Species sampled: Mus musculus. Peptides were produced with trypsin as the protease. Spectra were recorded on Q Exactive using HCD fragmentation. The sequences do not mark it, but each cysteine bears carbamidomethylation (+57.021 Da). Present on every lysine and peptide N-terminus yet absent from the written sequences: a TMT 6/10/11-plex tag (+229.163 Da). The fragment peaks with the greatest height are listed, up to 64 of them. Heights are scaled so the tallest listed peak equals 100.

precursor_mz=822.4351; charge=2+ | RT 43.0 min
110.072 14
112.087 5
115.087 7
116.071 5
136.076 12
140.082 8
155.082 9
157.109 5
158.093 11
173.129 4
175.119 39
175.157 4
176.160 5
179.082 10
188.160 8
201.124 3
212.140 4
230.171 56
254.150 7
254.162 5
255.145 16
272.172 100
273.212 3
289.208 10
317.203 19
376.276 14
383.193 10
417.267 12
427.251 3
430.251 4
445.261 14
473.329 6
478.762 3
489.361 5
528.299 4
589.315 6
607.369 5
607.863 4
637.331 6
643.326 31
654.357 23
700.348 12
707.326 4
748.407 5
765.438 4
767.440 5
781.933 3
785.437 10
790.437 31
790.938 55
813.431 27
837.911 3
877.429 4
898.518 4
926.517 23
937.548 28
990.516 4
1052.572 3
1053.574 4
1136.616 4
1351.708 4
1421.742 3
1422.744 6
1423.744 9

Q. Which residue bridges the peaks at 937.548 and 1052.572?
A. Gap of 115.024 observed, consistent with residue mass 115.027 for aspartate (D).

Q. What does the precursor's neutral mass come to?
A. 1642.856 Da, found by subtracting 1.00728 from the m/z and multiplying the difference by 2.

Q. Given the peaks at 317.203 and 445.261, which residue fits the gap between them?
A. For a gap of 128.058, the match is glutamine (Q), with residue mass 128.059.

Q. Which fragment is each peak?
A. 175.119 = y1, 272.172 = y2, 654.357 = y6, 767.440 = y7, 937.548 = y9, 1052.572 = y10, 317.203 = b1, 445.261 = b2, 707.326 = b4, 877.429 = b6, 990.516 = b7, 157.109 = y1-H2O, 158.093 = y1-NH3, 254.162 = y2-H2O, 255.145 = y2-NH3, 637.331 = y6-NH3, 427.251 = b2-H2O, 528.299 = b3-CH4SO, 643.326 = b4-CH4SO, 700.348 = b5-CH4SO, 926.517 = b7-CH4SO, 289.208 = a1, 417.267 = a2, 790.437 = precursor-CH4SO^2+, 813.431 = precursor-H2O^2+, 155.082 = int PG, 254.150 = int PGV, 383.193 = int PGVE, 112.087 = R-NH3 immonium, 230.171 = intact tag, 790.938 = precursor-CH4SO^2+ isotope, 1053.574 = y10 isotope

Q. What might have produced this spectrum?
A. SQM(ox)DGLIPGVEPR
Assignment confidence: 0.99

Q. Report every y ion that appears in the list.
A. y1, y2, y6, y7, y9 and y10.